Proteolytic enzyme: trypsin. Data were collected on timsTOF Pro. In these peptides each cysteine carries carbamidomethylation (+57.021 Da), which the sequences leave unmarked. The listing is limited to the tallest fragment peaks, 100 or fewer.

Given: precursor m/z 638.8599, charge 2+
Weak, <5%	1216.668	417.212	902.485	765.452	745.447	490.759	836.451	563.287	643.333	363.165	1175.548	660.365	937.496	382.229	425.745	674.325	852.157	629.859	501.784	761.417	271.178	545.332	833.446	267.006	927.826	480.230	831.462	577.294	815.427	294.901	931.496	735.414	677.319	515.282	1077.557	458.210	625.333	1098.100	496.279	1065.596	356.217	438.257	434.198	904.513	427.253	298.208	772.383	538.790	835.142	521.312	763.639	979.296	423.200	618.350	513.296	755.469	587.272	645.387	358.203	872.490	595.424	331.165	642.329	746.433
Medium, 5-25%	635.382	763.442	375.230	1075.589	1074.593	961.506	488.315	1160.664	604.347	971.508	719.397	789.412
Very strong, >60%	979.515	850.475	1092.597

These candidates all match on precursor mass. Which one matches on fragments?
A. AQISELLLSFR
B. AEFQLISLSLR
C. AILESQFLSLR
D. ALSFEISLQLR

AILESQFLSLR (C). Number of matched b and y ions: 1 for A, 4 for B, 13 for C and 1 for D.

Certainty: 99%
Peak assignments: [(979.515, "y8+"), (850.475, "y7+"), (1092.597, "y9+"), (635.382, "y5+"), (763.442, "y6+"), (375.230, "y3+"), (1075.589, "y9-NH3+"), (1074.593, "y9-H2O+"), (961.506, "y8-H2O+"), (488.315, "y4+"), (971.508, "b9-H2O+"), (789.412, "b7+"), (902.485, "b8+"), (363.165, "int SQF"), (382.229, "y6++"), (425.745, "y7++"), (629.859, "parent-H2O++"), (761.417, "a7+"), (271.178, "y2-NH3+"), (833.446, "y7-NH3+"), (496.279, "b5-H2O+"), (356.217, "int ILE"), (427.253, "b4+"), (298.208, "b3+"), (772.383, "b7-NH3+"), (618.350, "y5-NH3+"), (358.203, "y3-NH3+")]